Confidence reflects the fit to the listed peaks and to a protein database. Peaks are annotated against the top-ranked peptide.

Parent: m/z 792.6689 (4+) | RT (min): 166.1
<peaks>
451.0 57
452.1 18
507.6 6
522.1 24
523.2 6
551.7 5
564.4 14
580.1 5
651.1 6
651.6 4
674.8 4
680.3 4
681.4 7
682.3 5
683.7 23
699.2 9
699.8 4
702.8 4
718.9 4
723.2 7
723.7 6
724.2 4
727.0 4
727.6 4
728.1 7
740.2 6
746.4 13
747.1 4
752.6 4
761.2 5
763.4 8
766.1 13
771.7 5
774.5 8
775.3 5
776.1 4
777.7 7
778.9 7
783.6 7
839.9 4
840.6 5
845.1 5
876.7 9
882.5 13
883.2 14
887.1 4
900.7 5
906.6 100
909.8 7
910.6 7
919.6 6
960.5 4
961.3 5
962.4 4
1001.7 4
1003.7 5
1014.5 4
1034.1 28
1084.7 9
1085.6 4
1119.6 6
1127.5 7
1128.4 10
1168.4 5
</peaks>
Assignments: 451.0 -> y1+ +K[TMTpro], 522.1 -> y2+ +A, 651.1 -> y3+ +E, 766.1 -> y4+ +D, 1128.4 -> b4+, 564.4 -> b4++, 699.2 -> b7++ +PTA, 1034.1 -> b12++, 1084.7 -> b13++ +T, 876.7 -> y12-H2O++, 883.2 -> b2-NH3+, 452.1 -> y1+ 13C, 523.2 -> y2+ 13C
Candidates, best first:
1. [TMTpro]-K[TMTpro]YDIPTAEYETFTSFDEAK[TMTpro] 0.99
Modified residues: a TMTpro tag on the N-terminus, a TMTpro tag on K1 and a TMTpro tag on K19
Monoisotopic mass: 3166.6532 Da
Mass error: -2.1 ppm
Intensity explained: 35%
Cleavages seen: 8 of 18
Residues whose order the peaks leave open: K1-I4, P5-A7, E8-F12, S14-F15

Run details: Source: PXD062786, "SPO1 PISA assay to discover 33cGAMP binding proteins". The origin of the sample is Bacillus phage SPO1. Recorded for this sample: material: phage-infected cell lysate; extract: soluble protein after heat treatment (PISA); multiplexed conditions: buffer control, 3′3′-cGAMP 200 µM, 3′3′-cGG 200 µM; heat gradient 48–58 °C. Cleavage enzyme: trypsin. Tandem mass spectra were obtained on Orbitrap Eclipse by means of CID fragmentation. Fragment tolerance: 0.5 m/z.